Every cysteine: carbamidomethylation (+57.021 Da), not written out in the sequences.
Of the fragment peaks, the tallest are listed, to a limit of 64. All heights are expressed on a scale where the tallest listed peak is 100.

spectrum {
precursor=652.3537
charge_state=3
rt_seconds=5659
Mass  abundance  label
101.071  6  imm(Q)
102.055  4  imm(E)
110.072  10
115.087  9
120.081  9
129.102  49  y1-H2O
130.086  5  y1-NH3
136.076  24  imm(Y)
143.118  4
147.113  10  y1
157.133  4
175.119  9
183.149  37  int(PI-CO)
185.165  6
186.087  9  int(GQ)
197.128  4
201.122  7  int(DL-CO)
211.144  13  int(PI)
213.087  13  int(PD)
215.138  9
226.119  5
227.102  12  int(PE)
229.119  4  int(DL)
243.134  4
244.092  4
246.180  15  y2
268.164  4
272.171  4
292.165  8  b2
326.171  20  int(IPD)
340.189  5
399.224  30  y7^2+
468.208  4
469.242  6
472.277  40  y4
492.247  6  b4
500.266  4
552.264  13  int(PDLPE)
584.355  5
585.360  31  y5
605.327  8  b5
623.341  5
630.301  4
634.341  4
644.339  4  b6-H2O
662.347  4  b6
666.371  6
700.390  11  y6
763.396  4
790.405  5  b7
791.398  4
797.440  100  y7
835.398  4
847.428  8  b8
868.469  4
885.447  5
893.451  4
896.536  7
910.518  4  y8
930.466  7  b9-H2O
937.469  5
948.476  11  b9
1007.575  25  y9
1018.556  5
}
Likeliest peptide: YKEAIGQGTPIPDLPEVK (0.99)
PTMs: none
Formula: C89H143N21O28
Calculated mass: 1954.0411 Da
Precursor mass error: -1.0 ppm
Bonds covered: 14 of 17
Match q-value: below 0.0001
Order not fixed by the main ion series: Y1-K2, E3-A4, P15-E16

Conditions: The origin of the sample is Mus musculus. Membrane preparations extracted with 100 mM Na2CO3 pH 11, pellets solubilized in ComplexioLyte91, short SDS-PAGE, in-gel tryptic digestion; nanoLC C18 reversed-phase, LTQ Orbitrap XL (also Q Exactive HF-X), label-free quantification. Conditions of this sample: genotype: wild type; material: skeletal muscle; extract: integral membrane fraction (carbonate-extracted); time: adult. The protease here was trypsin.